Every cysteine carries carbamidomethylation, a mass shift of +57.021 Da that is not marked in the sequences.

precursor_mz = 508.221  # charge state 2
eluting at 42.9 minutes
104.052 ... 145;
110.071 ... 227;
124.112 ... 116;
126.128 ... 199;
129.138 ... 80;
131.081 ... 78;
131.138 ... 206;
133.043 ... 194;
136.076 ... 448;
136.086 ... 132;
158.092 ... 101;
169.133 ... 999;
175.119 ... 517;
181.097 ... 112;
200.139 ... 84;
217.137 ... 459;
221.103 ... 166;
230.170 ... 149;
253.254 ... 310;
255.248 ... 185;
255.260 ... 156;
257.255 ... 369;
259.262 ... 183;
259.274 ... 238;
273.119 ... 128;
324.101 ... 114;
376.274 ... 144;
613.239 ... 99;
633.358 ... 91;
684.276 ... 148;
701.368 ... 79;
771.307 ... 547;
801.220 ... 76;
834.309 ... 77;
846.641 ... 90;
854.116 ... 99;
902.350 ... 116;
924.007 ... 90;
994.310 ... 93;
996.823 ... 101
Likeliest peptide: LMSAYCDR, 99%
Modified residues: only the fixed ones
Elemental formula: C41H66N12O14S2
Calculated mass: 1014.4263 Da
Backbone bonds with an ion: 5 of 7
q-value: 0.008
Protein's organism: Mytilus galloprovincialis
Measured neutral mass: 1014.427 Da
Residues whose order the peaks leave open: Y5-D7
Fragment matches:
104.052,M immonium
133.043,C(cam) immonium
136.076,Y immonium
158.092,y1-NH3
175.119,y1
217.137,a2
273.119,y2-NH3
613.239,y4
684.276,y5
771.307,y6
902.350,y7

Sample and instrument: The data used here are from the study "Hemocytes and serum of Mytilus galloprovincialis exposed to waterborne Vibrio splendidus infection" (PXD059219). The sample under study is from Mytilus galloprovincialis. Mediterranean mussels were challenged with waterborne Vibrio splendidus for 24 hours and hemolymph proteomes were compared with unchallenged controls. Hemocytes and serum were analysed separately, each as a TMT 10-plex of 5 control and 5 infected pools, fractionated into 8 high-pH fractions. Sample conditions: run type: fraction series; material: hemocytes; tmt mix: 5 control and 5 Vibrio splendidus infected pools; fraction: high pH fraction 2. The protease used was trypsin. MS instrument: LTQ Orbitrap Elite.